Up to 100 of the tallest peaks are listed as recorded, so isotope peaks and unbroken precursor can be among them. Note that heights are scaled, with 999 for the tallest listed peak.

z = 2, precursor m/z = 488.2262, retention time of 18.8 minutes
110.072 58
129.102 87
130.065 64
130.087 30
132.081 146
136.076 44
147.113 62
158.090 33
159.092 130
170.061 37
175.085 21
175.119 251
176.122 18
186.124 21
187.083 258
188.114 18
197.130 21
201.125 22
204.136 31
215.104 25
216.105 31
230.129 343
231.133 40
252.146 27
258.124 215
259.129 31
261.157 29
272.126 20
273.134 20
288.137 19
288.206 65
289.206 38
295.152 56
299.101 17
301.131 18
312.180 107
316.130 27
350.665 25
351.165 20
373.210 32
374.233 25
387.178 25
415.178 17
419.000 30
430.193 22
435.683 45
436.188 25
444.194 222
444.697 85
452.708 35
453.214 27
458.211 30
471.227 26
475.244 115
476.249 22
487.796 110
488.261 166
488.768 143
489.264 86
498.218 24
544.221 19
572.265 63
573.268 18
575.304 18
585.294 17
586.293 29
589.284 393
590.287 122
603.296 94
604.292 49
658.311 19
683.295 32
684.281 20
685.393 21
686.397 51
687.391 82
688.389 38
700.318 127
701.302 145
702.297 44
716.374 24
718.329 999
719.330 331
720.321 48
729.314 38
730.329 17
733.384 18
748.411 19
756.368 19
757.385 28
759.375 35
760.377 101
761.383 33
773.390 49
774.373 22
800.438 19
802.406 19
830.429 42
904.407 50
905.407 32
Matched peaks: 175.119: y1; 312.180: y2; 475.244: y3; 589.284: y4; 718.329: y5; 904.407: y6; 452.708: y6^2+; 258.124: b2; 158.090: y1-NH3; 295.152: y2-NH3; 458.211: y3-NH3; 572.265: y4-NH3; 700.318: y5-H2O; 701.302: y5-NH3; 350.665: y5-H2O^2+; 444.194: y6-NH3^2+; 230.129: a2; 273.134: internal YH-CO; 288.137: internal WE-CO; 301.131: internal YH; 316.130: internal WE; 110.072: immonium H; 136.076: immonium Y; 159.092: immonium W; 176.122: y1 iso1; 231.133: a2 iso1; 259.129: b2 iso1; 351.165: y5-H2O^2+ iso1; 444.697: y6-NH3^2+ iso1; 476.249: y3 iso1; 573.268: y4-NH3 iso1; 590.287: y4 iso1; 719.330: y5 iso1; 905.407: y6 iso1
Rank 1: AWENYHR
How sure: firm
Modified residues: none
Molecular formula: C44H58N14O12
Theoretical neutral mass: 974.4359 Da
Mass error: +2.0 ppm
Matched intensity: 59%
Backbone bonds with an ion: 6 of 6
Neutral mass: 974.438 Da

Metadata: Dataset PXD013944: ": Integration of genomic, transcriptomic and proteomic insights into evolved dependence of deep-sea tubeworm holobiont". Recorded for this sample: organism: Paraescarpia echinospica with endosymbiont; material: trophosome; setting: deep-sea cold seep. Protein digestion was performed with trypsin. Run on LTQ Orbitrap.